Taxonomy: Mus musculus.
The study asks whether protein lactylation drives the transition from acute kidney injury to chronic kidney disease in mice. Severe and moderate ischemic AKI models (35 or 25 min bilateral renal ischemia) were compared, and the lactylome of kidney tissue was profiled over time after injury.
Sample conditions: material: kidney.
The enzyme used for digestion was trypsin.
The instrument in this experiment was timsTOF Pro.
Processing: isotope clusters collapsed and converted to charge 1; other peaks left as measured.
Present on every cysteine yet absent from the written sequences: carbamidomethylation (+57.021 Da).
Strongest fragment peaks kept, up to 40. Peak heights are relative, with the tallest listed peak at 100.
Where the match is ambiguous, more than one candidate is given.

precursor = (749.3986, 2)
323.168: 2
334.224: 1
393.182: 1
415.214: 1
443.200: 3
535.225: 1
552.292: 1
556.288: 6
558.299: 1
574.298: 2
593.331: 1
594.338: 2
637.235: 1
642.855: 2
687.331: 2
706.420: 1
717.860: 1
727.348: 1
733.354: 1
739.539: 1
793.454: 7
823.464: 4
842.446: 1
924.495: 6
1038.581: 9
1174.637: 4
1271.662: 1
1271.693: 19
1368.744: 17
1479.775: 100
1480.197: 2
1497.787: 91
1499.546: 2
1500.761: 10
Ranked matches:
* EPPHLMSIFK[hydroxyisobutyryl]GR, 0.75
* none of these, 0.25
Measured neutral mass: 1496.783 Da
Ion assignments: 1497.79 precursor | 1271.69 y10 | 1368.74 y11 | 793.45 y6 | 924.50 y7 | 556.29 b5-H2O | 1174.64 y9 | 443.20 b4-H2O | 687.33 b6-H2O | 574.30 b5 | 706.42 y5